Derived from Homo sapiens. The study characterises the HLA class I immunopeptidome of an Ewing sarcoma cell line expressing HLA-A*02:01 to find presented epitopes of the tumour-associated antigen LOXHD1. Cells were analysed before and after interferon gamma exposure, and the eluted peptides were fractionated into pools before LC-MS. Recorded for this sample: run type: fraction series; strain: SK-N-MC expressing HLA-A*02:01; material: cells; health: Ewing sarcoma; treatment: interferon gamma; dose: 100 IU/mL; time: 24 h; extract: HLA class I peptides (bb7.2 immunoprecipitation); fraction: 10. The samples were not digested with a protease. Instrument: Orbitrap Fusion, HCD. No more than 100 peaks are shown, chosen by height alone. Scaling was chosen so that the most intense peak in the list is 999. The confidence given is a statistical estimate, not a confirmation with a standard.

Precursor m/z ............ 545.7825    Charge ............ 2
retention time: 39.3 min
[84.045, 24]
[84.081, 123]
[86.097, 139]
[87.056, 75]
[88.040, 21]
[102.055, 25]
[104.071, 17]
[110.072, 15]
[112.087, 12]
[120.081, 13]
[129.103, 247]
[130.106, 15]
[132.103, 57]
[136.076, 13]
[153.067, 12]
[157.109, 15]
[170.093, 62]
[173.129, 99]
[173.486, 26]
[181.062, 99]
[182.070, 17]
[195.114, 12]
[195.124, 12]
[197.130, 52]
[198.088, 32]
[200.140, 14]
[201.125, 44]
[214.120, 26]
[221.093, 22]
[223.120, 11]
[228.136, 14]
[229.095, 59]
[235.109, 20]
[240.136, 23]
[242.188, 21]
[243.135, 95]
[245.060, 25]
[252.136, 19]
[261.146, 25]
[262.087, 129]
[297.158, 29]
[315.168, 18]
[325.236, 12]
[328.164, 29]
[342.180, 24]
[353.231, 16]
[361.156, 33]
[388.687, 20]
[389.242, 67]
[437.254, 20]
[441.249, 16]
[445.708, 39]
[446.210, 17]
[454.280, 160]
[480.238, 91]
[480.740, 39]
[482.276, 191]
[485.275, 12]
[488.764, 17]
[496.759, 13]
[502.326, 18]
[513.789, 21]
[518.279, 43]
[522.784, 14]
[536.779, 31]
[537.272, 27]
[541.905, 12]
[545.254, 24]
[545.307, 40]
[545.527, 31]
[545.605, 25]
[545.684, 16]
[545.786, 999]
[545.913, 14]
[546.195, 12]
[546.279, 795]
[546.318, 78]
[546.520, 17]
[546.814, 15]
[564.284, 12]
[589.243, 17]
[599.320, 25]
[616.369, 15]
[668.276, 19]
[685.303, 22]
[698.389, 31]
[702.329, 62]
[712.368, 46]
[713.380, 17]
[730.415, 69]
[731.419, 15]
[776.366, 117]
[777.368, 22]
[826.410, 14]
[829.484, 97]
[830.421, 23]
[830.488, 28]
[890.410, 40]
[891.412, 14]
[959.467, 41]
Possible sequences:
- NM[Oxidation]VNNLKEI, probability 99%
Modified residues: oxidation on M2; Molecular formula: C45H79N13O16S; Monoisotopic mass: 1089.5488 Da; Mass error: +1.5 ppm; Explained intensity: 46%; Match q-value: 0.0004; Protein match: E3 ubiquitin-protein ligase TRIM21 (TRIM21, P19474); Residues: 71-79; Organism: Homo sapiens; Measured neutral mass: 1089.550 Da; Order not shown by the fragments: none
Fragment matches: 132.103 -> y1 | 261.146 -> y2 | 389.242 -> y3 | 502.326 -> y4 | 616.369 -> y5 | 730.415 -> y6 | 829.484 -> y7 | 488.764 -> y8^2 | 262.087 -> b2 | 361.156 -> b3 | 589.243 -> b5 | 702.329 -> b6 | 830.421 -> b7 | 959.467 -> b8 | 480.238 -> b8^2 | 243.135 -> y2-H2O | 198.088 -> b2-CH4SO | 245.060 -> b2-NH3 | 297.158 -> b3-CH4SO | 685.303 -> b6-NH3 | 87.056 -> a1 | 513.789 -> parent-CH4SO^2 | 536.779 -> parent-H2O^2 | 537.272 -> parent-NH3^2 | 545.786 -> parent^2 | 328.164 -> internal-VNN | 342.180 -> internal-NNL | 441.249 -> internal-VNNL | 485.275 -> internal-NLKE | 84.045 -> imm E-H2O | 84.081 -> imm K-NH3 | 86.097 -> imm L/I | 102.055 -> imm E | 480.740 -> b8^2+i | 731.419 -> y6+i | 830.488 -> y7+i